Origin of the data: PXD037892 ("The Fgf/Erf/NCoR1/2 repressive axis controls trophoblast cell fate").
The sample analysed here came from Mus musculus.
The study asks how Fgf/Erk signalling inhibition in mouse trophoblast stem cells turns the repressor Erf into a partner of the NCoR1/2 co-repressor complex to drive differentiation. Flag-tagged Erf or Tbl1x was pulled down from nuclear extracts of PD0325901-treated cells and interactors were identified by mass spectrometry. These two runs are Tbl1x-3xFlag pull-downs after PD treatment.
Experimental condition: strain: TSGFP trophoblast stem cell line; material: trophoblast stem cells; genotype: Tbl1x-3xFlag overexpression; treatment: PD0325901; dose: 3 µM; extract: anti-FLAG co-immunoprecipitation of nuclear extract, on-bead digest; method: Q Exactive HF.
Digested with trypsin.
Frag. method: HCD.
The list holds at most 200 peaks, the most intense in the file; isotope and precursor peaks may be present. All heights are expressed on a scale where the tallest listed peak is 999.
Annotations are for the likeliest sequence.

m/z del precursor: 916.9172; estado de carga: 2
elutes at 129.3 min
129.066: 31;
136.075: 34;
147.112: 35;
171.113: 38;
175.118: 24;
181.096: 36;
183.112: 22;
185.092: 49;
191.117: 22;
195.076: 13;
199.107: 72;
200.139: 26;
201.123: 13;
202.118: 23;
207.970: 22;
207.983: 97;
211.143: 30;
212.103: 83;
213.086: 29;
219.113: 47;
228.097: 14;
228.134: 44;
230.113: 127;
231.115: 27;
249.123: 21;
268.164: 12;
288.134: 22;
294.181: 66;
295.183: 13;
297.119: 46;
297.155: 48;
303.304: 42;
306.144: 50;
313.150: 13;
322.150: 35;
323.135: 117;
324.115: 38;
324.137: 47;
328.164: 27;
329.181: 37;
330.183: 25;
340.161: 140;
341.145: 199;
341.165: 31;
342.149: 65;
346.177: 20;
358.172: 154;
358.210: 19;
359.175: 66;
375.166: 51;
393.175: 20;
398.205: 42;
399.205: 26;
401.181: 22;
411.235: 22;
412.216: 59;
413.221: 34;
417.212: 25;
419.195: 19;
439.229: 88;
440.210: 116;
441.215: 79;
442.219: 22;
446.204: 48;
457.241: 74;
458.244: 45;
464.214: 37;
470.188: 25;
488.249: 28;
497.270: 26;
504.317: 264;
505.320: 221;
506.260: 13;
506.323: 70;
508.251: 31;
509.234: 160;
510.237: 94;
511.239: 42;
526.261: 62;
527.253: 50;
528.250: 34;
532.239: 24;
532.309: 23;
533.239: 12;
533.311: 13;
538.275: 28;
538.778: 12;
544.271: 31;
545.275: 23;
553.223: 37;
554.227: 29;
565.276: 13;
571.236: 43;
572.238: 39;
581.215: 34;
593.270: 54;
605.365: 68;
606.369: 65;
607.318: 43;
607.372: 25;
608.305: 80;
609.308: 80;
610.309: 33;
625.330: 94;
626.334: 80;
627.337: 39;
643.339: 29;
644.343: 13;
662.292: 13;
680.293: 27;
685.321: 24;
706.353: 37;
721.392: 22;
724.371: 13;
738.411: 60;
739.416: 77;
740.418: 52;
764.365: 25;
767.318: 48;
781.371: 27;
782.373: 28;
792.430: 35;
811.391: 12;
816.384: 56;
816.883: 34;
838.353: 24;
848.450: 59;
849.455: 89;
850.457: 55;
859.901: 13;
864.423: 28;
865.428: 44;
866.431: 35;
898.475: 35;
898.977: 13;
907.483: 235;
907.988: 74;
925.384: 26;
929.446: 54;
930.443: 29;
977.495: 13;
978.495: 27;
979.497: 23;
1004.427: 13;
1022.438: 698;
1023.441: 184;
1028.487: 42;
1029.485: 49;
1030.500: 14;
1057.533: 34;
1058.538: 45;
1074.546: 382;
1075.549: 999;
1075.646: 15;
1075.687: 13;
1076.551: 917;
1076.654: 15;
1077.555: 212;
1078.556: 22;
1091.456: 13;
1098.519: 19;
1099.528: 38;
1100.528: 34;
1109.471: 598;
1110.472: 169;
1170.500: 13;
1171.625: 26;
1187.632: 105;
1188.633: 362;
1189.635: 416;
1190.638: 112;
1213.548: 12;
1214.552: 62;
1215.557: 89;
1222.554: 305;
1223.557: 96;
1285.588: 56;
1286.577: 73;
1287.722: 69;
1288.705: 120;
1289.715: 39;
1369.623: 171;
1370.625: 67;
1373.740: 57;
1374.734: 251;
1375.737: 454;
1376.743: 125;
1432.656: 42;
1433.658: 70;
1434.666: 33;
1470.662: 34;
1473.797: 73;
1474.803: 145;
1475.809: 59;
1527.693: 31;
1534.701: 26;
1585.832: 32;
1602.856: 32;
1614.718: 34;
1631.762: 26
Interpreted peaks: 175.118 [y1+] | 191.117 [a2+] | 219.113 [b2+] | 288.134 [b3-H2O+] | 306.144 [b3+] | 324.115 [y2+] | 393.175 [int(SGTF)] | 446.204 [b5-H2O+] | 464.214 [b5+] | 581.215 [y4+] | 593.270 [b6-H2O+] | 685.321 [y12++] | 706.353 [b7-H2O+] | 724.371 [b7+] | 767.318 [y6+] | 811.391 [b8+] | 838.353 [y7+] | 925.384 [y8+] | 1004.427 [y9-H2O+] | 1022.438 [y9+] | 1023.441 [y9+ iso1] | 1091.456 [y10-H2O+] | 1109.471 [y10+] | 1110.472 [y10+ iso1] | 1222.554 [y11+] | 1223.557 [y11+ iso1] | 1369.623 [y12+] | 1370.625 [y12+ iso1] | 1470.662 [y13+] | 1527.693 [y14+] | 1614.718 [y15+]
Rank 1: FASGTFLSPSASVQEC(+45.99)R (prob. 99%)
Modified residues: methylthio (MMTS) blocking on C16
Monoisotopic mass: 1831.8233 Da
Error: -1.9 ppm
Organism: Mus musculus
Residues whose order the peaks leave open: F1-A2, S12-V13, Q14-E15
Likely interfering peptide: QTQVSVLPEGGETPLFK (2+), giving 147.112 [y1+] | 230.113 [b2+] | 294.181 [y2+] | 358.172 [b3+] | 457.241 [b4+] | 504.317 [y4+] | 544.271 [b5+] | 605.365 [y5+] | 643.339 [b6+] | 848.450 [y8+] | 977.495 [y9+] | 1074.546 [y10+] | 1187.632 [y11+]